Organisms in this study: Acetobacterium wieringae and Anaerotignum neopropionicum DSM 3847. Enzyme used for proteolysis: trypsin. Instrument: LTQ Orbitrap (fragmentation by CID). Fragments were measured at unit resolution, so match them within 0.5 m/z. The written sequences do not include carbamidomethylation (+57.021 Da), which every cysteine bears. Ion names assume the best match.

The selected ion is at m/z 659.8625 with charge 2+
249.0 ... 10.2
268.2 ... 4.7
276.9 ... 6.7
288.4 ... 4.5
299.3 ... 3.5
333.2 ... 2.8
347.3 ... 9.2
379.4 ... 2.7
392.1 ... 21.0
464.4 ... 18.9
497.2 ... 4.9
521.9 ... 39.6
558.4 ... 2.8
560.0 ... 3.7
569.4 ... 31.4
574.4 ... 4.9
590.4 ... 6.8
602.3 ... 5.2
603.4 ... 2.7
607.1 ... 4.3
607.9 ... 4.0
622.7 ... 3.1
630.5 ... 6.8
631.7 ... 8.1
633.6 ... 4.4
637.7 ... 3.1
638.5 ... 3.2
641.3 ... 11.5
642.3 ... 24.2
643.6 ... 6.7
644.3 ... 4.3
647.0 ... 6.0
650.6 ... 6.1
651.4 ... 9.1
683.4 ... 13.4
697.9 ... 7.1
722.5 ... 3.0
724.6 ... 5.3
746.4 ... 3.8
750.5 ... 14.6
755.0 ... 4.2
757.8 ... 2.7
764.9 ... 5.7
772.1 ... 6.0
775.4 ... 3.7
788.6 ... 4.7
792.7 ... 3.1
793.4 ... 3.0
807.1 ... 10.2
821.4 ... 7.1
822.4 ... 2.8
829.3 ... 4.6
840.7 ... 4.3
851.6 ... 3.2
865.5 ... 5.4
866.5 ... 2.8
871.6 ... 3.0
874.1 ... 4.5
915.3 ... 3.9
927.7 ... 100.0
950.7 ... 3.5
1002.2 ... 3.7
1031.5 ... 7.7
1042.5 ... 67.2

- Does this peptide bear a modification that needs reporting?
  No, none to report.

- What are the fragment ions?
    288.4 y2 +LR
  569.4 y5 +PAI
  683.4 y6 +N
  927.7 y8 +PF
  464.4 y8^2+
  1042.5 y9 +D
  521.9 y9^2+
  392.1 b3 +LYD
  750.5 b6 +PFN
  1031.5 b9 +PAI
  829.3 b7-H2O
  249.0 a2

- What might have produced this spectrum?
  LYDPFNPAILR, probability 99%